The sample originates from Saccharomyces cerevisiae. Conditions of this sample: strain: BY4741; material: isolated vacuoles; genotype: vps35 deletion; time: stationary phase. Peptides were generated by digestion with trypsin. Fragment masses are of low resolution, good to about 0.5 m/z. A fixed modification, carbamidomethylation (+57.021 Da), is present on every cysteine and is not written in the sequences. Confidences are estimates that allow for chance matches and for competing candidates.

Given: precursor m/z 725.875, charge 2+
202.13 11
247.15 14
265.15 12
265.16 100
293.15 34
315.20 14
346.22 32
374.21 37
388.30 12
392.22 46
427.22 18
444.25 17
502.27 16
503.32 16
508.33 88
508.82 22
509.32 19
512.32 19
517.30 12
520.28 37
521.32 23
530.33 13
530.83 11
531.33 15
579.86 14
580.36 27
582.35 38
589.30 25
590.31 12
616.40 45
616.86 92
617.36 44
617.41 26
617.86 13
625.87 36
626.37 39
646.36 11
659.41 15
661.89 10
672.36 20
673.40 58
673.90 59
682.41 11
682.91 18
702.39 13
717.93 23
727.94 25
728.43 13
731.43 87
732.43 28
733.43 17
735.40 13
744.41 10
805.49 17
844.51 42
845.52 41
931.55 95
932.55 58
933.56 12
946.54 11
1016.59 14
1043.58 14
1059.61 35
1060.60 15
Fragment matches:
| m/z | ion |
|---|---|
| 388.30 | y3 +QLK |
| 503.32 | y4 +D |
| 616.40 | y5 +L |
| 731.43 | y6 +D |
| 844.51 | y7 +L |
| 931.55 | y8 +S |
| 1059.61 | y9 +Q |
| 530.33 | y9++ |
| 579.86 | y10++ +V |
| 293.15 | b2 +EY |
| 392.22 | b3 +V |
| 520.28 | b4 +Q |
| 374.21 | b3-H2O |
| 502.27 | b4-H2O |
| 589.30 | b5-H2O |
| 702.39 | b6-H2O |
| 265.16 | a2 |
| 732.43 | y6 iso1 |
| 932.55 | y8 iso1 |
| 1060.60 | y9 iso1 |
ID: EYVQSLDLDQLK, confident, 99%
Molecular formula: C64H103N15O23
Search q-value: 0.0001
Source protein: Phospholipid-transporting ATPase accessory subunit CRF1 (YNR048W, P53740)
Species: Saccharomyces cerevisiae
Measured neutral mass: 1449.735 Da
Order not shown by the fragments: E1-Y2, Q10-K12